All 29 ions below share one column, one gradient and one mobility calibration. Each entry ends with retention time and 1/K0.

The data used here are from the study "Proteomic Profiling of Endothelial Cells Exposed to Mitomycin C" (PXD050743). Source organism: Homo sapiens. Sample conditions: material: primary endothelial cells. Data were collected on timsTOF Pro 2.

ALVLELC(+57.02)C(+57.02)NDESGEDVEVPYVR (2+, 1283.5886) RT 51.7 min; 1/K0 = 1.247
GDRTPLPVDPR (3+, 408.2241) RT 17.9 min; 1/K0 = 0.749
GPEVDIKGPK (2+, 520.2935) RT 12.5 min; 1/K0 = 0.855
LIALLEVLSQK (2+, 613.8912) RT 60.3 min; 1/K0 = 0.936
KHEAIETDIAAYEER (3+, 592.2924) RT 20.6 min; 1/K0 = 0.842
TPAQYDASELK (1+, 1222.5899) RT 14.3 min; 1/K0 = 1.503
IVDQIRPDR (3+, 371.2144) RT 11.3 min; 1/K0 = 0.744
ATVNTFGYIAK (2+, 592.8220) RT 27.9 min; 1/K0 = 0.908
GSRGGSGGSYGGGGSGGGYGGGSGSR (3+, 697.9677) RT 6.3 min; 1/K0 = 0.885
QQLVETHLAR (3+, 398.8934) RT 14.5 min; 1/K0 = 0.736
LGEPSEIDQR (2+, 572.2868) RT 13.5 min; 1/K0 = 0.861
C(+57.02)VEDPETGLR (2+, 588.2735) RT 14.2 min; 1/K0 = 0.857
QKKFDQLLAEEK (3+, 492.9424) RT 17.5 min; 1/K0 = 0.796
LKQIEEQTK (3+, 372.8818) RT 7.1 min; 1/K0 = 0.725
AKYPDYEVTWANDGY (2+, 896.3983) RT 36.7 min; 1/K0 = 1.072
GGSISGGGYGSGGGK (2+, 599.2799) RT 7.5 min; 1/K0 = 0.873
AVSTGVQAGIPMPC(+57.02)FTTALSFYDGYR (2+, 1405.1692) RT 61.0 min; 1/K0 = 1.356
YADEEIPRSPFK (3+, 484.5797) RT 24.5 min; 1/K0 = 0.815
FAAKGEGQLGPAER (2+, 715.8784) RT 12.0 min; 1/K0 = 0.990
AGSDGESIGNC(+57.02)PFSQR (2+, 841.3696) RT 18.6 min; 1/K0 = 1.028
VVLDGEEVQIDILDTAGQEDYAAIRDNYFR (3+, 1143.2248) RT 58.8 min; 1/K0 = 1.123
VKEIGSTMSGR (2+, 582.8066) RT 8.8 min; 1/K0 = 0.865
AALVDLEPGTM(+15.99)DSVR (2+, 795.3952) RT 32.0 min; 1/K0 = 1.036
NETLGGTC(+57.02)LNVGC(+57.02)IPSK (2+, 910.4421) RT 33.0 min; 1/K0 = 1.097
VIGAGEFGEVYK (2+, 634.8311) RT 31.2 min; 1/K0 = 0.904
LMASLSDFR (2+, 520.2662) RT 34.4 min; 1/K0 = 0.836
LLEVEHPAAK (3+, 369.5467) RT 13.6 min; 1/K0 = 0.733
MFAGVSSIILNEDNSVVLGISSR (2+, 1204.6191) RT 60.0 min; 1/K0 = 1.281
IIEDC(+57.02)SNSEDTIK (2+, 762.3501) RT 11.1 min; 1/K0 = 0.997